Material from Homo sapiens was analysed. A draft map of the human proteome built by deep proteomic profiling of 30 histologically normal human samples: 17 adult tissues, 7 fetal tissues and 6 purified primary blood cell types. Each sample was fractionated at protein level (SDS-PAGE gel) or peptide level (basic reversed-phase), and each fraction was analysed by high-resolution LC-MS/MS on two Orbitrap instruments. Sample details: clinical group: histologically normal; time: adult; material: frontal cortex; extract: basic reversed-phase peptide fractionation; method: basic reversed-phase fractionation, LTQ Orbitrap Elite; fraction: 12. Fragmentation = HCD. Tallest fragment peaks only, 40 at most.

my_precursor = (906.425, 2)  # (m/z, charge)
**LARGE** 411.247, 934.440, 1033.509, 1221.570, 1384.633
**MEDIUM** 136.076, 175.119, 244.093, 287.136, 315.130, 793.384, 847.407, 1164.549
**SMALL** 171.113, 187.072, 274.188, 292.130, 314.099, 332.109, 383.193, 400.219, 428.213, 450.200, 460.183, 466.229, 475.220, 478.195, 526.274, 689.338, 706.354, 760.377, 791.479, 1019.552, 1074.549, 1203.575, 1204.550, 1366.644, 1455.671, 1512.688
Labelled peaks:
175.119 y1
274.188 y2
411.247 y3
526.274 y4
689.338 y5
760.377 y6
847.407 y7
934.440 y8
1033.509 y9
1164.549 y10
1221.570 y11
1384.633 y12
1455.671 y13
1512.688 y14
171.113 b2
428.213 b5
1204.550 y11-NH3
400.219 a5
187.072 internal-GE
244.093 internal-GEG
292.130 internal-GAY
315.130 internal-GEGA
136.076 imm Y
Potential peptides:
1) IGEGAYGMVSSAYDHVR, 99%
Monoisotopic mass: 1810.8308 Da
Intensity explained: 78%
Bond coverage: 15 of 16
From protein: Mitogen-activated protein kinase 3 (MAPK3, P27361)
Position in protein: 48-64
Measured neutral mass: 1810.835 Da